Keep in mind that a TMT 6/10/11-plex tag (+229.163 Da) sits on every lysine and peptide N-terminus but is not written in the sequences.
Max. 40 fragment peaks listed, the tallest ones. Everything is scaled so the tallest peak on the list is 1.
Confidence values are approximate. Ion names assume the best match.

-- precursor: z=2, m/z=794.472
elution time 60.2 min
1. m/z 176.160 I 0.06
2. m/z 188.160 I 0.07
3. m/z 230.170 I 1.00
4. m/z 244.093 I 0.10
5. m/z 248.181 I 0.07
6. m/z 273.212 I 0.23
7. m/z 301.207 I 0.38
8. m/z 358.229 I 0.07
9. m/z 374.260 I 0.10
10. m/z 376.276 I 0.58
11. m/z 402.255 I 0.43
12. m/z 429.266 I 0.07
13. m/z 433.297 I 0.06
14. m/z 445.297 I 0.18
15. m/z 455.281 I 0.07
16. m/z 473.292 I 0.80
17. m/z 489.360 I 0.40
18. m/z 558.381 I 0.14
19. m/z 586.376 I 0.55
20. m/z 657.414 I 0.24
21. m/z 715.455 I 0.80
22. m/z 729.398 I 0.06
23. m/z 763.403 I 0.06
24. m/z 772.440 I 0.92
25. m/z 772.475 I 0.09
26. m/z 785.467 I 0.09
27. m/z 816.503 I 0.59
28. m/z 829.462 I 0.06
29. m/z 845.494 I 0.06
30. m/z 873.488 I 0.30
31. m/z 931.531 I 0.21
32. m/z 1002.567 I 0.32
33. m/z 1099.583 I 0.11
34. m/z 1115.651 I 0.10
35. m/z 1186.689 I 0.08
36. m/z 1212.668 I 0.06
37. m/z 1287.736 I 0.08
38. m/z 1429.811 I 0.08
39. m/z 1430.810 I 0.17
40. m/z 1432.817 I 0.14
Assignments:
376.28,y1 +K
489.36,y2 +L
715.46,y4 +PE
816.50,y5 +T
931.53,y6 +D
1002.57,y7 +A
1115.65,y8 +I
1186.69,y9 +A
1287.74,y10 +T
301.21,b1 +A
402.26,b2 +T
473.29,b3 +A
586.38,b4 +I
657.41,b5 +A
772.44,b6 +D
873.49,b7 +T
1099.58,b9 +PE
1212.67,b10 +L
455.28,b3-H2O
273.21,a1
374.26,a2
445.30,a3
558.38,a4
845.49,a7
785.47,precursor-H2O^2
230.17,whole tag
Best candidate: ATAIADTPELK, 0.99
Formula: C65[13C]8H124N14[15N]2O22; Calculated mass: 1586.9285 Da; Matched intensity: 88%; Cleavages seen: 9 of 10; Protein match: LIM and SH3 domain protein Lasp (Lasp, Q8I7C3); Taxon: Drosophila melanogaster

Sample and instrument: Sampled organism(s): Drosophila melanogaster. The sample: run type: fraction series; strain: w1118; material: thorax (skeletal muscle), male; mixed conditions: age 1 week and 8 weeks; fraction: 13. Proteins were cut into peptides with trypsin. These are HCD spectra acquired on Orbitrap Fusion.